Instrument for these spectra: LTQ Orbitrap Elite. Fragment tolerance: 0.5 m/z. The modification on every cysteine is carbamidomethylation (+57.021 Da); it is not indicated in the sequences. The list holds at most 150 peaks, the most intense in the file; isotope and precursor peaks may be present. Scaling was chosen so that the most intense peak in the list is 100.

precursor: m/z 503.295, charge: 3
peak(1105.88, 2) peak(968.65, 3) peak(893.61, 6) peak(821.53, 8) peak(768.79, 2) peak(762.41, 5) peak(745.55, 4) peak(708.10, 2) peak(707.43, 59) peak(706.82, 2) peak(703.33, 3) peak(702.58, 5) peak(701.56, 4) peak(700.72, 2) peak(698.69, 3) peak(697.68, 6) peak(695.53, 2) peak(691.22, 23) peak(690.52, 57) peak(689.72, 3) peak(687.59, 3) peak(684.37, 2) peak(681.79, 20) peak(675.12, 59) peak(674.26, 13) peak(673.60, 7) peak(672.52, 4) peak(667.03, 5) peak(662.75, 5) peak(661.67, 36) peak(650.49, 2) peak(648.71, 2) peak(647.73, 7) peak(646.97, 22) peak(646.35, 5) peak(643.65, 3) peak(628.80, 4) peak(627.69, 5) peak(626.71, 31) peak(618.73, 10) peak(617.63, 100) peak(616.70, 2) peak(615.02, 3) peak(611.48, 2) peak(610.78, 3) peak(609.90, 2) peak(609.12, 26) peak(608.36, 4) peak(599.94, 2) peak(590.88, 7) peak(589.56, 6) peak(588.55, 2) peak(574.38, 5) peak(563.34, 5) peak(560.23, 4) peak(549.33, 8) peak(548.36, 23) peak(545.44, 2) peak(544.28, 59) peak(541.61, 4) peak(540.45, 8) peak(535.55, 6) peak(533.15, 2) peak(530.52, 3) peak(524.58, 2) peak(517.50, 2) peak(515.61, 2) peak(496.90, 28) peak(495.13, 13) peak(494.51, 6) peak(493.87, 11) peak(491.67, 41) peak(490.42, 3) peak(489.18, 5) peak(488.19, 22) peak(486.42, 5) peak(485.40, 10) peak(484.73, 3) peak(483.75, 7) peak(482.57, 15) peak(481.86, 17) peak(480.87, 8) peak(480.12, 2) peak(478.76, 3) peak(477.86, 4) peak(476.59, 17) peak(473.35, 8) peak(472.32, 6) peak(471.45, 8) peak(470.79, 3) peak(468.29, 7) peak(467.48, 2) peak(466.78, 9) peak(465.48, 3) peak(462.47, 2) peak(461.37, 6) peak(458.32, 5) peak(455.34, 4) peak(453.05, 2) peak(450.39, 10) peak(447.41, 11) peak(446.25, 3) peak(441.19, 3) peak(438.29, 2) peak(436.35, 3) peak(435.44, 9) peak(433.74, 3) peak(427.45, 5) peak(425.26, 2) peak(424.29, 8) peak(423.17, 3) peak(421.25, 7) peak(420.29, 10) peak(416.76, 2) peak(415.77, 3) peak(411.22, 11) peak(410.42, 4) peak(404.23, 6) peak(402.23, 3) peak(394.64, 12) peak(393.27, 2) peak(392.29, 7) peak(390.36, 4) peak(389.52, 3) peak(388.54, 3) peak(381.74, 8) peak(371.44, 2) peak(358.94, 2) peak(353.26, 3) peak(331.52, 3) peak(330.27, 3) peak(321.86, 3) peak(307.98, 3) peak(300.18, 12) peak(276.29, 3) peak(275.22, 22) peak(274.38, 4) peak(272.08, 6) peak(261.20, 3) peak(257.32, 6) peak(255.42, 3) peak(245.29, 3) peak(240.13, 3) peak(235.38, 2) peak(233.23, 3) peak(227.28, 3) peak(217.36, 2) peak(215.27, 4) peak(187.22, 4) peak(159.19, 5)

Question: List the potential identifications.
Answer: KKAVIFCLSADKK (confidence 99%)

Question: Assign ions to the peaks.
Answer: 275.22 y2 | 300.18 a3 | 390.36 y3 | 394.64 y10^3+ | 411.22 y7^2+ | 424.29 b7^2+ | 427.45 b4 | 461.37 y4 | 462.47 y4 13C | 540.45 b5 | 548.36 y5 | 549.33 y5 13C | 617.63 b11^2+ | 626.71 y11^2+ | 661.67 y6 | 662.75 y6 13C | 687.59 b6 | 690.52 y12^2+ | 821.53 y7

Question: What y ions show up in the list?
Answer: y2, y3, y4, y5, y6, y7, y10, y11 and y12.

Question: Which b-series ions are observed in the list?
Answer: b4, b5, b6, b7 and b11.